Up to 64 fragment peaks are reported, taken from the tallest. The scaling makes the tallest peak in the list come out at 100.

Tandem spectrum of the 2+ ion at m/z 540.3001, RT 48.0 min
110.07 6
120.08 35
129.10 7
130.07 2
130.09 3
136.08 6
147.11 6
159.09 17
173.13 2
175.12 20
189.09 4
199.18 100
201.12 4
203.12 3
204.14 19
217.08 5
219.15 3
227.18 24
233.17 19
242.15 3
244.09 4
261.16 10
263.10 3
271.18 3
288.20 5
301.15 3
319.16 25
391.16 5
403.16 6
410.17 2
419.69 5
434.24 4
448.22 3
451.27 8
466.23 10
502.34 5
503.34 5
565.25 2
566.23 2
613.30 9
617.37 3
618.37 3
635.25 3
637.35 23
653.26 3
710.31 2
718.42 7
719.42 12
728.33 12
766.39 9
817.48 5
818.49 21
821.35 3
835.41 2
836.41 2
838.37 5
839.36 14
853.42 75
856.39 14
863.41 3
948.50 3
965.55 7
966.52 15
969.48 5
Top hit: LLSEWYLR (confidence 99%)
PTMs: none
Molecular formula: C52H78N12O13
Error: +4.2 ppm
Explained intensity: 50%
Bonds covered: 6 of 7
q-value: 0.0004
Fragment assignments:
136.08 immonium Y
159.09 immonium W
173.13 LS-CO internal
175.12 y(1)
189.09 SE-CO internal
199.18 a(2)
201.12 LS internal
217.08 SE internal
227.18 b(2)
271.18 y(2)-NH3
288.20 y(2)
403.16 SEW internal
434.24 y(3)-NH3
566.23 SEWY internal
637.35 y(4)
766.39 y(5)
835.41 y(6)-H2O
853.42 y(6)
948.50 y(7)-H2O
966.52 y(7)

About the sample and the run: Enzymatic digestion was performed using trypsin. MS/MS on Q Exactive HF-X, fragmentation by HCD.